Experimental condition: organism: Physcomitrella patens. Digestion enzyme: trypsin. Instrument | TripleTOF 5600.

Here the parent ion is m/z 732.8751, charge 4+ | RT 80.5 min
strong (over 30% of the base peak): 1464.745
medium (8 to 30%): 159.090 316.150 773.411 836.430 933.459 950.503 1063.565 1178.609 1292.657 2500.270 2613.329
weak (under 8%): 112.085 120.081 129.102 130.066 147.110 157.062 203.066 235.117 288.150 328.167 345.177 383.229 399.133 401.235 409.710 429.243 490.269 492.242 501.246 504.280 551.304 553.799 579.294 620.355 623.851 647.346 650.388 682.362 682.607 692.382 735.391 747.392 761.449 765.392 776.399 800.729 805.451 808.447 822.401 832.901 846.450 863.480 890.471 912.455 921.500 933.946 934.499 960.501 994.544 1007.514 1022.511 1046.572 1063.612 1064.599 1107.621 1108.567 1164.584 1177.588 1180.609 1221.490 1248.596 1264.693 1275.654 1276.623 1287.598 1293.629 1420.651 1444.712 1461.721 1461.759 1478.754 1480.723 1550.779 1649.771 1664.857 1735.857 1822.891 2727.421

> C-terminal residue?
K, that is, lysine.

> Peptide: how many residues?
It contains 25 residues.

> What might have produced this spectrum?
SDLITSRPHVSAWWNDISSRPTFQK
Match confidence: 99%

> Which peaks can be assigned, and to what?
1464.75 precursor^2+
950.50 y8
316.15 b3
2500.27 y21
1292.66 y11
159.09 immonium W
2613.33 y22
933.46 b16^2+
836.43 b22^3+
1178.61 y10
773.41 b7
129.10 y1-H2O
1822.89 y15
120.08 immonium F
203.07 b2
1478.75 y12
846.45 y7-NH3
579.29 y14^3+
1275.65 y11-NH3
682.61 y23^4+ iso1
863.48 y7
553.80 b10^2+
682.36 y23^4+
1007.51 b9
832.90 y13^2+
1461.72 y12-NH3
147.11 y1
288.15 a3
1046.57 y9-NH3
1735.86 y14